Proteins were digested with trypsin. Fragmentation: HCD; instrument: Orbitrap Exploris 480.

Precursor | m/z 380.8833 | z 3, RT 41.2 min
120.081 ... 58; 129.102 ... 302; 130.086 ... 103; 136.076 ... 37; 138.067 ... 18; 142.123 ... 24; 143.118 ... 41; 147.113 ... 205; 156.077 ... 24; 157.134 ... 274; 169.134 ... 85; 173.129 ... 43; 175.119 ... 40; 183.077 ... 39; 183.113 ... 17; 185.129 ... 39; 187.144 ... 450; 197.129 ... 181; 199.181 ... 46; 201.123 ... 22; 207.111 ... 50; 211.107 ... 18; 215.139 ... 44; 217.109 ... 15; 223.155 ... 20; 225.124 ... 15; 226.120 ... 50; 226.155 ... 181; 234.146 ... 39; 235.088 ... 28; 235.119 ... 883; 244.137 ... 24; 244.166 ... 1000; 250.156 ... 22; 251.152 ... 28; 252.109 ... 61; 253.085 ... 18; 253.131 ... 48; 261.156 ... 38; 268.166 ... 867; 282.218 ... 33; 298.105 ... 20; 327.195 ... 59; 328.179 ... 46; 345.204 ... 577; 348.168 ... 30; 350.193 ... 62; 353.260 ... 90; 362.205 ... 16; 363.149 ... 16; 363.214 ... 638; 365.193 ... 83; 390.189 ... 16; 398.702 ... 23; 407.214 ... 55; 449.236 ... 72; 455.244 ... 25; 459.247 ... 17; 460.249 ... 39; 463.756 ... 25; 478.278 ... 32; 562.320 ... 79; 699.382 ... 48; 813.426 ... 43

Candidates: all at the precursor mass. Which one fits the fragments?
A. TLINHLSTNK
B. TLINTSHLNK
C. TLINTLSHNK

It is A, TLINHLSTNK.

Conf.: confident
What each peak is:
| m/z | ion |
|---|---|
| 147.113 | y1+ |
| 261.156 | y2+ |
| 362.205 | y3+ |
| 449.236 | y4+ |
| 225.124 | y4++ |
| 562.320 | y5+ |
| 699.382 | y6+ |
| 350.193 | y6++ |
| 813.426 | y7+ |
| 407.214 | y7++ |
| 463.756 | y8++ |
| 215.139 | b2+ |
| 129.102 | y1-H2O+ |
| 130.086 | y1-NH3+ |
| 398.702 | y7-NH3++ |
| 455.244 | y8-NH3++ |
| 197.129 | b2-H2O+ |
| 187.144 | a2+ |